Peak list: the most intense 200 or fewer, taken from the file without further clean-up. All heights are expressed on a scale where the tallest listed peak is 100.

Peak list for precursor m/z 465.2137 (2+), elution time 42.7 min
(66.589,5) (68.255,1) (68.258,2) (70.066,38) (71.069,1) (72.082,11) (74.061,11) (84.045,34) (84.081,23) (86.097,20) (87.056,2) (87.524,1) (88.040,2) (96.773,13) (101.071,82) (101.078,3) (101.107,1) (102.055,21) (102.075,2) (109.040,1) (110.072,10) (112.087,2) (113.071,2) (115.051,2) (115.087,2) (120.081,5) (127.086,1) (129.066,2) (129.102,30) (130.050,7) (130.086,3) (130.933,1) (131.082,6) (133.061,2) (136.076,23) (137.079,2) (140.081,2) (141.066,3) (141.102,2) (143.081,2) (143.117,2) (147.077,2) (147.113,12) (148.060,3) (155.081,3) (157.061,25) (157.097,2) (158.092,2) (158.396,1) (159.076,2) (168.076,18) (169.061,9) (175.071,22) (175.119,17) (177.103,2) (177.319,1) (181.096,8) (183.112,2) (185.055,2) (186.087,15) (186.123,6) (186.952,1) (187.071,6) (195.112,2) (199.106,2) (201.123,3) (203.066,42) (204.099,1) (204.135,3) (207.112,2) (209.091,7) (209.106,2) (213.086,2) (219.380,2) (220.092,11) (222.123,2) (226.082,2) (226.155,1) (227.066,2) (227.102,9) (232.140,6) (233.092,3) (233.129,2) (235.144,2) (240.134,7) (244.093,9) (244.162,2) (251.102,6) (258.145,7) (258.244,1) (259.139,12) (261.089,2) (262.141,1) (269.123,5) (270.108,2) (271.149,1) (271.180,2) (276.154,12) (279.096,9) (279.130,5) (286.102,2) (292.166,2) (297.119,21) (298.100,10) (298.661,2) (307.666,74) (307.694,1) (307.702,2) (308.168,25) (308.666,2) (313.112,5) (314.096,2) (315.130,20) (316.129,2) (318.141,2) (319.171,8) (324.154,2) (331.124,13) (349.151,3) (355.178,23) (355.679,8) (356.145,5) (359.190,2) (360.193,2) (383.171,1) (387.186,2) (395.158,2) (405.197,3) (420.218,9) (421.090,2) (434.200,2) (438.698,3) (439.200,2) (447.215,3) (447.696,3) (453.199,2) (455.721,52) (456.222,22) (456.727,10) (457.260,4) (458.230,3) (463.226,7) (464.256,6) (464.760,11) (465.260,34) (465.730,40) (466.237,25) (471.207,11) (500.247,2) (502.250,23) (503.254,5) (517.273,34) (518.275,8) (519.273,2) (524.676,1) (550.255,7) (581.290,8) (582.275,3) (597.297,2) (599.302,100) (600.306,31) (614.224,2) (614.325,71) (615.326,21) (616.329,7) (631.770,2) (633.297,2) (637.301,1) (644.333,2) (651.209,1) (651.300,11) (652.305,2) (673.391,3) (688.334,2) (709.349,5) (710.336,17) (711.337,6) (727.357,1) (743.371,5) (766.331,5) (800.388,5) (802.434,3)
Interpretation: SDQPPEEK [very high, 99%]
Formula: C38H60N10O17 | Theoretical neutral mass: 928.4138 Da | Precursor error: -1.0 ppm | Explained intensity: 36% | Bonds covered: 6 of 7 | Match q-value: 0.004 | Termini: one end was not made by the enzyme | Order not fixed by the main ion series: S1-D2
Marked peaks: 147.113 y1 | 276.154 y2 | 405.197 y3 | 502.250 y4 | 599.302 y5 | 727.357 y6 | 203.066 b2 | 331.124 b3 | 129.102 y1-18 | 130.086 y1-17 | 258.145 y2-18 | 387.186 y3-18 | 581.290 y5-18 | 582.275 y5-17 | 709.349 y6-18 | 710.336 y6-17 | 355.178 y6-18^2 | 185.055 b2-18 | 313.112 b3-18 | 314.096 b3-17 | 175.071 a2 | 324.154 int. PPE | 356.145 int. PEE | 453.199 int. PPEE | 70.066 Imm-P | 84.045 Imm-E-18 | 84.081 Imm-K-17 | 88.040 Imm-D | 101.071 Imm-Q | 101.107 Imm-K | 102.055 Imm-E | 71.069 Imm-P M+1 | 355.679 y6-18^2 M+1 | 503.254 y4 M+1 | 600.306 y5 M+1 | 711.337 y6-17 M+1

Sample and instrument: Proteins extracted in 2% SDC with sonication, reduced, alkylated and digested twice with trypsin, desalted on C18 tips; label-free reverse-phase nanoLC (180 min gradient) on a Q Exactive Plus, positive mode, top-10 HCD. Experimental condition: organism: Synechococcus; treatment: cyanophage infection. Proteins were proteolysed with trypsin. MS2 fragmentation method: HCD.